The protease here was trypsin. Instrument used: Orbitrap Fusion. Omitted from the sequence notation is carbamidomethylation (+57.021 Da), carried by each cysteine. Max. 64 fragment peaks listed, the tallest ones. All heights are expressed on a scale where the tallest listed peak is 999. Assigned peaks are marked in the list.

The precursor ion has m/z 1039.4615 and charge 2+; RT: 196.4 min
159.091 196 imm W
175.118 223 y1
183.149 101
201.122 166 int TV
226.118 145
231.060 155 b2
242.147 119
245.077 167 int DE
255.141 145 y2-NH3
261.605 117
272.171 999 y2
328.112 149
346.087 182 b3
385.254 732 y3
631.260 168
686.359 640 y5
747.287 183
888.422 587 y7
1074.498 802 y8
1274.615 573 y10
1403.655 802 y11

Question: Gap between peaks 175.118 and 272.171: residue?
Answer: The spacing comes out at 97.053. That corresponds to proline (P), residue mass 97.053.

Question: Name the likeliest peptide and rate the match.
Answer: DDDETVESLWSDWDIPR
Estimated probability: 90%

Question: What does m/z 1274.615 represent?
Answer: m/z 1274.615 is due to y10, that is, the last 10 residues (SLWSDWDIPR), charge 1+.

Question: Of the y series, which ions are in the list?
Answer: y1, y2, y3, y5, y7, y8, y10 and y11.

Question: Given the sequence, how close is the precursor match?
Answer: Against the calculated m/z of 1039.4529, the error is +8.3 ppm.

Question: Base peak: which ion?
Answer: m/z 272.171 is y2: the last 2 residues (PR), charge 1+.